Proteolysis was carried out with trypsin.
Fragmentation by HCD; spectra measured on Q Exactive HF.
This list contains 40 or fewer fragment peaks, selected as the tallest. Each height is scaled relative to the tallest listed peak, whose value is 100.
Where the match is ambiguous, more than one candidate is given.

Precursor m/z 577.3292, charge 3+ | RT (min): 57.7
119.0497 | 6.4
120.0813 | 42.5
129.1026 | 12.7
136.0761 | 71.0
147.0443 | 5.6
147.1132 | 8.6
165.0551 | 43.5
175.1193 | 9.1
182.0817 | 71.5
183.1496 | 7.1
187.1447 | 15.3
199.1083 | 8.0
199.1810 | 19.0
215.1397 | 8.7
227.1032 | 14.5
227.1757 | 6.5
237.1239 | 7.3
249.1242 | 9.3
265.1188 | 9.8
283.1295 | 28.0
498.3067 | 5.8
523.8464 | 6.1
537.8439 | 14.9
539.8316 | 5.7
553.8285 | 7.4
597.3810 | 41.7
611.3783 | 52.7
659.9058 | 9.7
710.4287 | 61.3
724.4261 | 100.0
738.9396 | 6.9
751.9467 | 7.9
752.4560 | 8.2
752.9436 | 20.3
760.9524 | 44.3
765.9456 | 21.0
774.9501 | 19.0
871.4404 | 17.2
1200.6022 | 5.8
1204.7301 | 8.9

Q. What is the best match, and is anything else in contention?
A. LIDRPIRPIFPETY
Probability correct: 0.99

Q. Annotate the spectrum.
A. 120.0813 -> F immonium, 136.0761 -> Y immonium, 182.0817 -> y1, 199.1083 -> int PE-28, 199.1810 -> a2, 227.1032 -> int PE, 227.1757 -> b2, 265.1188 -> y2-18, 283.1295 -> y2, 498.3067 -> b4, 537.8439 -> b9^2, 611.3783 -> b10^2, 659.9058 -> b11^2, 724.4261 -> b12^2, 765.9456 -> b13-18^2, 774.9501 -> b13^2, 1204.7301 -> b10-17

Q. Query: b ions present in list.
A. b2, b4, b9, b10, b11, b12 and b13.

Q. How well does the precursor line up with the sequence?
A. With a calculated m/z of 577.3260, the error comes to +5.5 ppm.

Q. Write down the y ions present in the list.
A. y1 and y2.

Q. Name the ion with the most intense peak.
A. What appears at m/z 724.4261 is b12^2, namely the first 12 residues (LIDRPIRPIFPE), charge 2+.